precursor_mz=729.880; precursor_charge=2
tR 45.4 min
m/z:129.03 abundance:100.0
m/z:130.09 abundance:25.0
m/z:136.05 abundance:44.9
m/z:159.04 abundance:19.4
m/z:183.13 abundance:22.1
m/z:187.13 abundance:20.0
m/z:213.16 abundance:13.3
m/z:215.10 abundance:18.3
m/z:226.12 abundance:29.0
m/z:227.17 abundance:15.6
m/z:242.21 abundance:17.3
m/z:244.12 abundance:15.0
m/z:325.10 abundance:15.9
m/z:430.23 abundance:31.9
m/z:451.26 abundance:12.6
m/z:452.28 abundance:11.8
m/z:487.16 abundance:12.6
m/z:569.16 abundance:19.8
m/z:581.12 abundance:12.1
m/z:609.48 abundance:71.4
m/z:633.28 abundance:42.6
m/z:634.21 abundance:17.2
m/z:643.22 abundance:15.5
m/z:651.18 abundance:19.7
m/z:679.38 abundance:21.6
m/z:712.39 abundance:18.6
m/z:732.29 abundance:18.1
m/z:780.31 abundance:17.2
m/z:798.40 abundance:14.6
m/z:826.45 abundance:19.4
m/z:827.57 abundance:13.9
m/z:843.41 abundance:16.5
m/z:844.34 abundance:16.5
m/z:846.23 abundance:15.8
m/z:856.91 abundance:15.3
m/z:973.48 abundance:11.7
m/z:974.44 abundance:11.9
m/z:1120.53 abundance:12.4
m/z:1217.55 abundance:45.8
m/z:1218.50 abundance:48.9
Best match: KLPEEDLMQLDK - 65%; or KIPEEDLMQLDK - 25%
The sequence fits with Ile and with Leu.
Precursor neutral mass: 1457.745 Da
Identified fragments for the first candidate: 1120.53 = y9 | 1217.55 = y10 | 609.48 = y10^2 | 242.21 = b2 | 712.39 = b6 | 129.03 = y1-18 | 244.12 = y2-18 | 973.48 = y8-18 | 974.44 = y8-17 | 451.26 = b4-17

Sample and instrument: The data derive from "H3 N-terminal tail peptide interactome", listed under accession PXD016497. The origin of the sample is Xenopus laevis. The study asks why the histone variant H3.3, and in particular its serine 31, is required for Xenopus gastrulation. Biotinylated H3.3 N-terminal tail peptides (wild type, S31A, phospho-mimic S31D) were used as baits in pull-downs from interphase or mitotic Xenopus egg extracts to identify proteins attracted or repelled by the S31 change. Conditions of this sample: material: egg extract; extract: biotinylated H3.3 N-terminal tail peptide pull-down, streptavidin beads. Proteolysis: trypsin. Acquisition details: instrument Orbitrap Fusion, fragmentation HCD. Low-resolution MS/MS; allow 0.5 m/z on fragment masses.